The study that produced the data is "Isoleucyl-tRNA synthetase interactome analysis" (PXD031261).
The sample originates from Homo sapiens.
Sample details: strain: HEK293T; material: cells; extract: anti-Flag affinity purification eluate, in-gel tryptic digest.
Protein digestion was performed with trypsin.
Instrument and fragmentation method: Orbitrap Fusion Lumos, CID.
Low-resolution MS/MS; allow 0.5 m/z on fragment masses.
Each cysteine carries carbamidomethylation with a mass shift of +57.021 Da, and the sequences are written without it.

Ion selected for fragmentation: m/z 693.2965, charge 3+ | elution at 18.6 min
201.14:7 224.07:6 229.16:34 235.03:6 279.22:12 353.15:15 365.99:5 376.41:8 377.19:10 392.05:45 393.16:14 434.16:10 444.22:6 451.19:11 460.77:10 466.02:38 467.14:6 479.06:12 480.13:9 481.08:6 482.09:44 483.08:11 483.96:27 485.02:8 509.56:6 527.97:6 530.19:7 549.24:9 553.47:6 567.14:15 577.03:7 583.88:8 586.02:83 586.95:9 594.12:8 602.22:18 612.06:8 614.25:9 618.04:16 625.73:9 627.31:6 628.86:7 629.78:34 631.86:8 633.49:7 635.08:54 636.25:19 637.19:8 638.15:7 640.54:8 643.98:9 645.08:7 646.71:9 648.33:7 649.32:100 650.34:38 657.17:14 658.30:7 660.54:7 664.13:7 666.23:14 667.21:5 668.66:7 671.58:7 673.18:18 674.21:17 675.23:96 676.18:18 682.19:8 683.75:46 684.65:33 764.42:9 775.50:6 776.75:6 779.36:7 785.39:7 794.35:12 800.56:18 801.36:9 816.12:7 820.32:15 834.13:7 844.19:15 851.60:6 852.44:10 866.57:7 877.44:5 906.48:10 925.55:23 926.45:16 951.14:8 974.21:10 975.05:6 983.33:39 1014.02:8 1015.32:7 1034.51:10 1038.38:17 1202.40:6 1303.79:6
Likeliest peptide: IDM(+31.99)SSNNGCM(+15.99)RDPTLYR [strong]
Precursor mass error: +0.7 ppm; Matched intensity: 27%; Bonds covered: 10 of 16; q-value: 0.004; From protein: Bifunctional glutamate/proline--tRNA ligase (EPRS1, P07814); Organism: Homo sapiens; Observed mass: 2076.868 Da; Order not shown by the fragments: S5-N7, C9-M10, P13-T14, L15-R17
Interpreted peaks: 201.14: a(2); 229.16: b(2); 392.05: b(3); 393.16: b(3) isotope; 434.16: y(3)-NH3; 451.19: y(3); 460.77: y(7)++; 479.06: b(4); 614.25: y(9)++; 649.32: y(5); 650.34: y(5) isotope; 764.42: y(6); 794.35: b(7); 800.56: y(13)++; 844.19: y(14)++; 925.55: y(15)++; 983.33: y(16)++